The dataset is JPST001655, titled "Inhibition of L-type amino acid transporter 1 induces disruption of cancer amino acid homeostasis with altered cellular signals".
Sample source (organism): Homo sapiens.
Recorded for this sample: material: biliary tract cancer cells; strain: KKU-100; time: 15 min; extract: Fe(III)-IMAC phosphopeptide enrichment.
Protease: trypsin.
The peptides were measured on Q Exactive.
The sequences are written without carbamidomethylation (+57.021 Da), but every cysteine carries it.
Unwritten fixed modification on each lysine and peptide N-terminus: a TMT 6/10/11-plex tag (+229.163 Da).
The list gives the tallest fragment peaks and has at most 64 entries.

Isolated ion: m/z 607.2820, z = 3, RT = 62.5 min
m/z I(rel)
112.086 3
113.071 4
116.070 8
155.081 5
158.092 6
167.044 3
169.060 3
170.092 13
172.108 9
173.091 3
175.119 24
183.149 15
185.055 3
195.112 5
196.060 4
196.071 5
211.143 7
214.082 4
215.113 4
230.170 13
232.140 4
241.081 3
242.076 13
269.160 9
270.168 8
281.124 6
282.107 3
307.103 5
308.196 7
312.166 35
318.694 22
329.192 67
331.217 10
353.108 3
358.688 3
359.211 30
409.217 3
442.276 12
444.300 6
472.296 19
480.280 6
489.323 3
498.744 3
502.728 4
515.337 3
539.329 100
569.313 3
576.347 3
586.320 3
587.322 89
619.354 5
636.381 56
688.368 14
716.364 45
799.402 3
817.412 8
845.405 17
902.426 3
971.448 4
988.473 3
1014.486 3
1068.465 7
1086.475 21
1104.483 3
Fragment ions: {"112.086": "imm(R-NH3)", "155.081": "internal PG", "158.092": "y1-NH3", "175.119": "y1", "183.149": "internal PL-CO", "195.112": "internal PP", "211.143": "internal PL", "215.113": "y2-NH3", "230.170": "tag ion", "232.140": "y2", "270.168": "y5^2+", "308.196": "internal PPL", "312.166": "y3-NH3", "318.694": "y6^2+", "329.192": "y3", "331.217": "a1", "359.211": "b1", "442.276": "y4", "444.300": "a2", "472.296": "b2", "539.329": "y5", "569.313": "b3-H2O", "587.322": "b3", "619.354": "y6-NH3", "636.381": "y6", "688.368": "a4", "716.364": "b4", "817.412": "a5", "845.405": "b5", "902.426": "b6", "971.448": "b7-H3PO4", "1086.475": "b8-H3PO4"}
ID: ELDEEGS[Phospho]DPPLPGR
Estimated probability: 0.99
Elemental formula: C71[13C]4H120N18[15N]O31P | Monoisotopic mass: 1818.8240 Da | Precursor mass error: +0.1 ppm | Explained intensity: 82% | Bond coverage: 12 of 13 | Protein: Protein cholesin (CHLSN, Q9BRJ6) | Protein's organism: Homo sapiens | Observed mass: 1818.824 Da | Order taken from the database: S7-D8